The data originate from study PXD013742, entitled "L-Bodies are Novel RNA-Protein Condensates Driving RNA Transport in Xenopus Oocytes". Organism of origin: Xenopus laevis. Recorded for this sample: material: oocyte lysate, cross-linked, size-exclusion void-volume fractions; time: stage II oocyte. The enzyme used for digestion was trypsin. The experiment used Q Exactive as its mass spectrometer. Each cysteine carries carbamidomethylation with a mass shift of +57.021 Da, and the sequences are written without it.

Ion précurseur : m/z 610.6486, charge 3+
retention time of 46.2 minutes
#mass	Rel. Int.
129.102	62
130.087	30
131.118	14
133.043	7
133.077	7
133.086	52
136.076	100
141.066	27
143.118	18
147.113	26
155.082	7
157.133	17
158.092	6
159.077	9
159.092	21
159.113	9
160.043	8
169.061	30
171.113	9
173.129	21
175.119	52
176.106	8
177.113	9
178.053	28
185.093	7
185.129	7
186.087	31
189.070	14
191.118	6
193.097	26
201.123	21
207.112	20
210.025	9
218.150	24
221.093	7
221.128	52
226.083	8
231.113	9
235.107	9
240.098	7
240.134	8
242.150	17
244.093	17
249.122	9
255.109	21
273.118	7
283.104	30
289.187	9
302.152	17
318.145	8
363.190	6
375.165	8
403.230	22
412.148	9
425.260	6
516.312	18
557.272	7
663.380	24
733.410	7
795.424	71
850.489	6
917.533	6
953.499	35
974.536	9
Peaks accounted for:
175.119: y1
425.260: y3
795.424: y6
953.499: y8
186.087: b2
273.118: b3
169.061: b2-NH3
255.109: b3-H2O
158.092: a2
159.092: imm. W
Proposed sequence: ANSFTVASVSAPSWLHR
Probability: 0.90
Monoisotopic mass: 1828.9220 Da | Explained intensity: 23% | Protein match: Vigilin (hdlbp.S, A0A1L8G4G8) | Position in protein: 360-376 | Residues the ladder does not order: A1-N2, F4-V9, S10-A11, P12-W14, L15-H16